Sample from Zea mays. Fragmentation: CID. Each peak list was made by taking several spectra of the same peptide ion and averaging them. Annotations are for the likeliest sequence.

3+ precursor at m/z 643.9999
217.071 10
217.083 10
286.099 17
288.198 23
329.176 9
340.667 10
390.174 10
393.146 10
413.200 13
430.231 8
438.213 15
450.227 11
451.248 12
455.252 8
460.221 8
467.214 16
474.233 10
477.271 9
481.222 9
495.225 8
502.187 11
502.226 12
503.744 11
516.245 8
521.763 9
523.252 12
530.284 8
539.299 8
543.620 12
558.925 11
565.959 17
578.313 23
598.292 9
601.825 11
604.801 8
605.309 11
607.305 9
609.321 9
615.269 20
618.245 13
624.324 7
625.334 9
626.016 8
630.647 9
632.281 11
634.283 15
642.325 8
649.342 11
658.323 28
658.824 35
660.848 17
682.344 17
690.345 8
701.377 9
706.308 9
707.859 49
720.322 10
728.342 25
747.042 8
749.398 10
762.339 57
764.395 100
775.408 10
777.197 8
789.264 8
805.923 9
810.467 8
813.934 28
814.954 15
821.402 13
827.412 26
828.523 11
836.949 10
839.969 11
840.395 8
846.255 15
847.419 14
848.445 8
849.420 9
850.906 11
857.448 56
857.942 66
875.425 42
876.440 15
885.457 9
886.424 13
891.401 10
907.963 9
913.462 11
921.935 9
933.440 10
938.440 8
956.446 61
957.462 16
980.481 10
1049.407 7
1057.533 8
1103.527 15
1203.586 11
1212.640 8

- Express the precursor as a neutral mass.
  In daltons, 1928.978, from (m/z − 1.00728) × 3.

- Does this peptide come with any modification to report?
  Yes, list carbamidomethylation on C7.

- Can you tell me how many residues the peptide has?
  16 residues long.

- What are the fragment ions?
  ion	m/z
y2 +LR	288.20
y7	886.42
y8^2 +R	521.76
y9^2 +L	578.31
y10^2 +C[Carbamidomethyl]	658.32
y11^2 +V	707.86
y13^2 +VL	813.93
y14^2 +S	857.45
y15^2 +T	907.96
b2 +DT	217.08
b5 +SVL	516.25
b11	1212.64
b13^2 +WE	764.40
y10-18^2	649.34
y14-18^2	848.45
b3-18	286.10
b11-17^2	598.29
internal-AWED	502.19
y10^2 M+1	658.82
y14^2 M+1	857.94

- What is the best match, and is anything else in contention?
  1) DTSVLVC[Carbamidomethyl]LRPAWEDLR [0.99]

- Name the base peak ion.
  m/z 764.395 represents b13^2, namely the first 13 residues (DTSVLVCLRPAWE), charge 2+.

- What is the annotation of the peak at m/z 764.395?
  m/z: 764.395 | Ion: b13^2 | Description: the first 13 residues (DTSVLVCLRPAWE), charge 2+

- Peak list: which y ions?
  y2, y7, y8, y9, y10, y11, y13, y14 and y15.